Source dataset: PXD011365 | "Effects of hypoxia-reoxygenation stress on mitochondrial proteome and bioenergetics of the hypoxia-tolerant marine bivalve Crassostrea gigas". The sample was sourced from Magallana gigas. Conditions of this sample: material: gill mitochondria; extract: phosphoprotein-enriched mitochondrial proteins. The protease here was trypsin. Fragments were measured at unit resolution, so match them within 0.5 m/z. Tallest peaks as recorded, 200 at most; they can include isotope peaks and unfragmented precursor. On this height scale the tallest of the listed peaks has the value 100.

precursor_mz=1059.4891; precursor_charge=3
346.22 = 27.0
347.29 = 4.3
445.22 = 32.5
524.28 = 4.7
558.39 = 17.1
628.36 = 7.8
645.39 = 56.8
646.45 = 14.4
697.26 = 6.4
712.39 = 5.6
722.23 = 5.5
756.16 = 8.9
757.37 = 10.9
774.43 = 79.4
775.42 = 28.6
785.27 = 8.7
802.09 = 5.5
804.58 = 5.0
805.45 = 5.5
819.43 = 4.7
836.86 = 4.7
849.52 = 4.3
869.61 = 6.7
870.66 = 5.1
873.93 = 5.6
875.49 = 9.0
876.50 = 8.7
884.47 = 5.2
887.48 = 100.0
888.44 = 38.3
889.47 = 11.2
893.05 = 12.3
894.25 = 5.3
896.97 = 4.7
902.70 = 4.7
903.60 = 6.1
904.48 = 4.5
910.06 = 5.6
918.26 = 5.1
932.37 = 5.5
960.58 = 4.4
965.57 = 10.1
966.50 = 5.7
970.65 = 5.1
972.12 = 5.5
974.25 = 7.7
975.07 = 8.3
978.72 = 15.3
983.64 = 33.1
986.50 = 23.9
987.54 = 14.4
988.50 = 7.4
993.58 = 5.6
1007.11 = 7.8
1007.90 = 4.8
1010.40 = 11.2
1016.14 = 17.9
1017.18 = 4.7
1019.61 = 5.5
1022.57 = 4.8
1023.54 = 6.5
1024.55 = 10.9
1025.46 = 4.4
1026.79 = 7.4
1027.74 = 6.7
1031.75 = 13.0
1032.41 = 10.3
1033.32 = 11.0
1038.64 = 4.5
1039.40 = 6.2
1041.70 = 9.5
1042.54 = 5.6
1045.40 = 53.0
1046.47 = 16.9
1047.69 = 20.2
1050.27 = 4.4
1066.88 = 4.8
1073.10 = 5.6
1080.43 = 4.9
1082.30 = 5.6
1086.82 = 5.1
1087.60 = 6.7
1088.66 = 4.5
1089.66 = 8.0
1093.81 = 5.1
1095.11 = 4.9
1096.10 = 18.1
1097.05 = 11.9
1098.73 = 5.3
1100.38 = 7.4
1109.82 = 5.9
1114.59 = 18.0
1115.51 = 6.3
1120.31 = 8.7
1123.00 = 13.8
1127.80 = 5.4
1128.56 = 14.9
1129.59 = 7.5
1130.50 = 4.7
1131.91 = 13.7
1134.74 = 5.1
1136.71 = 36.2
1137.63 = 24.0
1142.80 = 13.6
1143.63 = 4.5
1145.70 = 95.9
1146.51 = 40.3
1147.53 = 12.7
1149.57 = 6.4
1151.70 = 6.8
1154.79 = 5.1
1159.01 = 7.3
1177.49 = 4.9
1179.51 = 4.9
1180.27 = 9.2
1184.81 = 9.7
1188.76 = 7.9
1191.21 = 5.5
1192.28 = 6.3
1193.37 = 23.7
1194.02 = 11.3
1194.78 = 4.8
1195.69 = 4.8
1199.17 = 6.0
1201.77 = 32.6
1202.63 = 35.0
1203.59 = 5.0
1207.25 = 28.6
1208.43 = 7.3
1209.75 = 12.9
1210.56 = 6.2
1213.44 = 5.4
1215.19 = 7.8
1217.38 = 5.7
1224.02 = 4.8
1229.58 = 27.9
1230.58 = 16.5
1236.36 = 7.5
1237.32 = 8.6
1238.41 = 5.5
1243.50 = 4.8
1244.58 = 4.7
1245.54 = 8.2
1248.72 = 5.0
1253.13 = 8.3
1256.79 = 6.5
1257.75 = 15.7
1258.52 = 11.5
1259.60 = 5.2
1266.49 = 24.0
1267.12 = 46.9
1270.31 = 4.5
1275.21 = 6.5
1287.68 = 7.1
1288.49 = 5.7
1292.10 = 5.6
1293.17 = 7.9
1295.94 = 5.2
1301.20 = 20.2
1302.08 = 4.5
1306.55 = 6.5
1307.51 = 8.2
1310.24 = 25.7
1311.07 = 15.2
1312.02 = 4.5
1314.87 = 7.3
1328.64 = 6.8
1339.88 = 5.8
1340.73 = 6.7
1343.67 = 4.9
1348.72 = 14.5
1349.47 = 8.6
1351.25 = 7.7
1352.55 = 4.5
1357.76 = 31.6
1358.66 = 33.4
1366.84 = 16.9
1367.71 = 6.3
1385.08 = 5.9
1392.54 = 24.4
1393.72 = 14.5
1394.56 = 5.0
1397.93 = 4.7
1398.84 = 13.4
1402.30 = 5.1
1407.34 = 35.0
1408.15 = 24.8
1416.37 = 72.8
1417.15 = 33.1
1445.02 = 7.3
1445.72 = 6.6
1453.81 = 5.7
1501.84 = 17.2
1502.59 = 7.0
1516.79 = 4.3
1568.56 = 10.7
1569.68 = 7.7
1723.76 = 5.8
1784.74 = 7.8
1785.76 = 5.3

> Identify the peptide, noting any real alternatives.
LEFAHNYGITC(cam)FDSEYDQVIESIVGNR (near certain)

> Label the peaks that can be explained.
y3: 346.22
y4: 445.22
y5: 558.39
y6: 645.39
y7: 774.43
y8: 887.48
y9: 986.50
y10: 1114.59
y11: 1229.58
y12: 1392.54
y15: 1723.76
y17++: 1016.14
y19++: 1123.00
y23++: 1358.66
b6: 712.39
b7: 875.49
b8: 932.37
b9: 1045.40
b11: 1306.55
b13: 1568.56
b13++: 785.27
b15: 1784.74
b15++: 893.05
b17++: 1031.75
b18++: 1096.10
b19++: 1145.70
b20++: 1201.77
b21++: 1266.49
b22++: 1310.24
b23++: 1366.84
b24++: 1416.37
b26++: 1501.84
y7-NH3: 757.37
b10-H2O: 1128.56
b16-H2O++: 965.57
b21-H2O++: 1257.75
b22-H2O++: 1301.20
b23-H2O++: 1357.76
b24-H2O++: 1407.34
y6 M+1: 646.45
y7 M+1: 775.42
y8 M+1: 888.44
y9 M+1: 987.54
b9 M+1: 1046.47
y10 M+1: 1115.51
y11 M+1: 1230.58
y12 M+1: 1393.72
b13 M+1: 1569.68
b15 M+1: 1785.76

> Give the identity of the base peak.
The peak at m/z 887.48 belongs to y8, i.e. the last 8 residues (IESIVGNR), charge 1+.

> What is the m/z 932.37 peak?
Ion b8 is the peak at m/z 932.37: the first 8 residues (LEFAHNYG), charge 1+.

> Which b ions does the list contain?
b6, b7, b8, b9, b11, b13, b15, b17, b18, b19, b20, b21, b22, b23, b24 and b26.

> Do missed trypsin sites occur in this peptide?
Zero missed sites.